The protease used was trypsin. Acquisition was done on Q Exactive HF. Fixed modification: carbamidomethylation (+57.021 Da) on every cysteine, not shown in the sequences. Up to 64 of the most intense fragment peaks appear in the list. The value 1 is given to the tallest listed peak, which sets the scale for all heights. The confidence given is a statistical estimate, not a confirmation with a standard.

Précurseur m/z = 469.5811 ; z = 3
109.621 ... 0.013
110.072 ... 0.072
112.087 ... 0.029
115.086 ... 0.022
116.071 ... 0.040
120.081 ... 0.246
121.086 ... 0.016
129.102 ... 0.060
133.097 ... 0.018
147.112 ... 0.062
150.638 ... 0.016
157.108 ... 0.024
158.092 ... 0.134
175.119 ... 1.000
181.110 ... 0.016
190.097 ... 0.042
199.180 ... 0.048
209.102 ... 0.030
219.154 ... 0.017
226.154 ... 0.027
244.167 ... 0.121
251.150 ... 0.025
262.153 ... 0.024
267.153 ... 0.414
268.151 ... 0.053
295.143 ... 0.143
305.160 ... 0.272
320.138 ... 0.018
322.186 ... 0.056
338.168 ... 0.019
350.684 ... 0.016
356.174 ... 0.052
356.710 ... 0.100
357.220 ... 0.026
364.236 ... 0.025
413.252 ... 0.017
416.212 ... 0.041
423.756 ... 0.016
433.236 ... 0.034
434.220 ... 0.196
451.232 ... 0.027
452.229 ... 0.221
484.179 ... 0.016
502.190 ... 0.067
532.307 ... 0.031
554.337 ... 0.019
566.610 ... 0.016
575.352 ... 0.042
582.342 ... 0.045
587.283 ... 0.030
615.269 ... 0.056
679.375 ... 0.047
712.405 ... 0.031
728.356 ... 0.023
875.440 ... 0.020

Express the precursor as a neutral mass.
Evaluating 3 × (m/z − 1.00728) gives 1405.721 Da.

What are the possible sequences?
DDDRLIFVQSAK
How sure: very high, 99%

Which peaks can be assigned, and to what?
imm. R-NH3 112.087, imm. F 120.081, imm. F 13C 121.086, y1-H2O 129.102, y1 147.112, b6-NH3++ 356.174, y4-NH3 416.212, y4 433.236, b4-H2O 484.179, b4 502.190, y5 532.307, b5 615.269, y6 679.375, b6 728.356

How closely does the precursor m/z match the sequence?
Error +0.9 ppm vs. calculated m/z 469.5807.

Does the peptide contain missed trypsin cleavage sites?
1 skipped, after R4.